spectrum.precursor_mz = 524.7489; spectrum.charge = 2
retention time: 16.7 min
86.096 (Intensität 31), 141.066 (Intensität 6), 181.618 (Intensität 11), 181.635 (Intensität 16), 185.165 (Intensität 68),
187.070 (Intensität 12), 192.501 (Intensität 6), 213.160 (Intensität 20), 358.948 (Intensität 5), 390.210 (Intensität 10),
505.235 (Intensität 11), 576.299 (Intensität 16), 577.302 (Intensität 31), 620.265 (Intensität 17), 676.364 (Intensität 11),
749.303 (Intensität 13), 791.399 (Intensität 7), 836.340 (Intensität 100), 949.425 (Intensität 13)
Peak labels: imm L/I at 86.096, a2 at 185.165, b2 at 213.160, y3 at 390.210, y4 at 505.235, y5 at 620.265, y6 at 749.303, y7 at 836.340, y8 at 949.425
Call: VLSEDDNTR (confident)
Share of listed intensity explained: 70% | Bonds covered: 6 of 8 | Precursor neutral mass: 1047.483 Da | Residues whose order the peaks leave open: N7-R9

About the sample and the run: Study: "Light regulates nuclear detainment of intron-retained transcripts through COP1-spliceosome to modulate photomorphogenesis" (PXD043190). Origin (species): Arabidopsis thaliana. Experimental condition: genotype: DCS1 overexpression (YFP tag); treatment: immunoprecipitation bait DCS1 (YFP tag). Protein digestion was performed with trypsin. Acquisition: HCD on Orbitrap Fusion.